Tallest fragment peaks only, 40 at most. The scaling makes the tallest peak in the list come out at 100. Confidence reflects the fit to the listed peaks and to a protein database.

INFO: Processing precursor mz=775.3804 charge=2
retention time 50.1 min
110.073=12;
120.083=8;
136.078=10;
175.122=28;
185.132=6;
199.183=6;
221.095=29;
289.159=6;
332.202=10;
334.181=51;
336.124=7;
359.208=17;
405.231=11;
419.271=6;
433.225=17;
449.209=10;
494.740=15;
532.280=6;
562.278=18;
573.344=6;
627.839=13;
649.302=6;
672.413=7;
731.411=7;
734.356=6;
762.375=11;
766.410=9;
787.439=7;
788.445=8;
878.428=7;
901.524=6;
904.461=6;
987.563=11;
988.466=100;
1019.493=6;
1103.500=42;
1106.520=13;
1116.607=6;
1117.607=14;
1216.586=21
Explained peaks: y1 (175.122), y4 (532.280), y6 (762.375), y8 (988.466), y8++ (494.740), y9 (1103.500), y10 (1216.586), b2 (221.095), b3 (334.181), immonium Y (136.078)
Top candidate: YGIIDPETEIEDR (0.90)
Modifications: none
Chemical formula: C67H104N16O26
Calculated mass: 1548.7308 Da
Mass error: +10.0 ppm
Intensity explained: 54%
Bonds covered: 7 of 12
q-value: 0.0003
Protein match: UTP--glucose-1-phosphate uridylyltransferase (galU, A0A1D2LPG8)

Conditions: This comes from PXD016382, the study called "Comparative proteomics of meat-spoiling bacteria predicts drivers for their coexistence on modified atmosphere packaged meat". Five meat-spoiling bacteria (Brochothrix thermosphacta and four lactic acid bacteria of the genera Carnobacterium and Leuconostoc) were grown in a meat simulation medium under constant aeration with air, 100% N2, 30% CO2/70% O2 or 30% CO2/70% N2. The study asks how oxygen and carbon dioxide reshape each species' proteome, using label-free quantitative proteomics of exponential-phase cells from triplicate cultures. The protease used was trypsin. Tandem mass spectra were obtained on Q Exactive HF-X by means of HCD fragmentation.